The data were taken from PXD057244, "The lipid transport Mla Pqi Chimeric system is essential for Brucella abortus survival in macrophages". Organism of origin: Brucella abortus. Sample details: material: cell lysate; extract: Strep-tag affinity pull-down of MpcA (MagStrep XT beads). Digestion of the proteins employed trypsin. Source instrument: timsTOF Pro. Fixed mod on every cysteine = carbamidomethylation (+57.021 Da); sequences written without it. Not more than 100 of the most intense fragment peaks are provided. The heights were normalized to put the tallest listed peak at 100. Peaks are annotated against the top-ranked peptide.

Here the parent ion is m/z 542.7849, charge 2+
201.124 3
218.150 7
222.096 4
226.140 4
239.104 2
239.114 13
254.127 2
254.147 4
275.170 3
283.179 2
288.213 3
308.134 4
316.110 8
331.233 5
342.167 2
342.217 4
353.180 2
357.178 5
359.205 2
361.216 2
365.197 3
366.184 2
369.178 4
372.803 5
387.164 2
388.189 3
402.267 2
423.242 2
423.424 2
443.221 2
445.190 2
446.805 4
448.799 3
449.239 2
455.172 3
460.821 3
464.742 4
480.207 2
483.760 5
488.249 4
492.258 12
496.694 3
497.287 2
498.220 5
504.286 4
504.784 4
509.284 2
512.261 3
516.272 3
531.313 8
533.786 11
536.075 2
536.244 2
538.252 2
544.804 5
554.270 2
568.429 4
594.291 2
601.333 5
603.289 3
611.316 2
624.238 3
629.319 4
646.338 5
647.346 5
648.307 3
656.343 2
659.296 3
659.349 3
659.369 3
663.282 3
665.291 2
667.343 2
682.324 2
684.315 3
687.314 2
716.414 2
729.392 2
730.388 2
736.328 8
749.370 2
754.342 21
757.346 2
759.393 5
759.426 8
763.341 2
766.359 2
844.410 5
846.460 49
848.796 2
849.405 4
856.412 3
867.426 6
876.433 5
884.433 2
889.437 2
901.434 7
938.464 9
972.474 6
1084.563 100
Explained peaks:
y2-NH3: 201.124
y2: 218.150
b2: 239.114
b3-H2O: 308.134
y3: 331.233
y4: 402.267
internal-SLDE: 445.190
y9++: 492.258
y5: 531.313
prec-H2O++: 533.786
b5-H2O: 536.244
y6-NH3: 629.319
y6: 646.338
b6-H2O: 665.291
b7-H2O: 736.328
b7: 754.342
y7: 759.426
y8: 846.460
b8-H2O: 849.405
b8: 867.426
b9: 938.464
prec: 1084.563
Top hit: THSLDEALAK
Match confidence: 99%
Calculated monoisotopic mass: 1083.5560 Da; Error: -0.7 ppm; Matched intensity: 55%; Bonds covered: 9 of 9; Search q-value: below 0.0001; Source protein: Urocanate hydratase (hutU, Q579F0); Measured neutral mass: 1083.555 Da
Likely co-fragmented peptide: IAGDAGIEPSR (2+), giving b4 357.178, y3 359.205, y4 488.249, y5 601.333, y7 729.392, y9 901.434, y10 972.474